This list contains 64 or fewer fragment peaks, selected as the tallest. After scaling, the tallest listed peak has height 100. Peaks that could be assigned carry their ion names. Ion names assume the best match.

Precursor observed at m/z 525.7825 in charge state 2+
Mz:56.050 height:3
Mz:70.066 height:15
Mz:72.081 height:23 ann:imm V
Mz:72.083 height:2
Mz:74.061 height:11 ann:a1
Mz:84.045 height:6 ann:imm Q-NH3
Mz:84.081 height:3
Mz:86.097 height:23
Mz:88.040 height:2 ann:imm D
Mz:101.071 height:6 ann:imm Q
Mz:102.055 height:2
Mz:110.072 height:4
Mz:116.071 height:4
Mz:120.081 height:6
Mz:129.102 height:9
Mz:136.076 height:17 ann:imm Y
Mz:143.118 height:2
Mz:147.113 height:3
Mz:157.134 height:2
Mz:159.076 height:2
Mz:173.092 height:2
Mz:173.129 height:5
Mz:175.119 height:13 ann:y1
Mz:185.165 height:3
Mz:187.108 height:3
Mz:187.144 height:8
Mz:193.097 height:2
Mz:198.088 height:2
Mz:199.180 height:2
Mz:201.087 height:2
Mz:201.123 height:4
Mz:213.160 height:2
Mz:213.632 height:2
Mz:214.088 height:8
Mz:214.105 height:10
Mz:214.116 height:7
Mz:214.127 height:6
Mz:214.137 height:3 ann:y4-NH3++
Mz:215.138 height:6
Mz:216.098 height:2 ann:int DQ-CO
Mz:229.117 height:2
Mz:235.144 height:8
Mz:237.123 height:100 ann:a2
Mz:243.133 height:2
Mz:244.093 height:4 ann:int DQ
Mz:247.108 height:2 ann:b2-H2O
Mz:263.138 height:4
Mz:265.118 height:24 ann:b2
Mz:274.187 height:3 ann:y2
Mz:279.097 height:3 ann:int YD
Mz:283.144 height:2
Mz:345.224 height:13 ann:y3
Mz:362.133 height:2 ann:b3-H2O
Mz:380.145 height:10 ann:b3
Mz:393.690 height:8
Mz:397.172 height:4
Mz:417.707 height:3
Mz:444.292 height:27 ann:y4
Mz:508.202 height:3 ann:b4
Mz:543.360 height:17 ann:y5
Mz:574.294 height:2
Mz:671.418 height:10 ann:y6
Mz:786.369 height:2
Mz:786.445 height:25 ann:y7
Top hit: TYDQVVAVR - near certain
PTMs: none; Intensity explained: 63%; Bond coverage: 7 of 8; Measured neutral mass: 1049.550 Da

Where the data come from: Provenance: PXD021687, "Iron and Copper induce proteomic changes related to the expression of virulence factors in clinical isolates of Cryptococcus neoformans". Organism(s): Cryptococcus neoformans VNI. Digestion was done with trypsin. The instrument used was Q Exactive HF.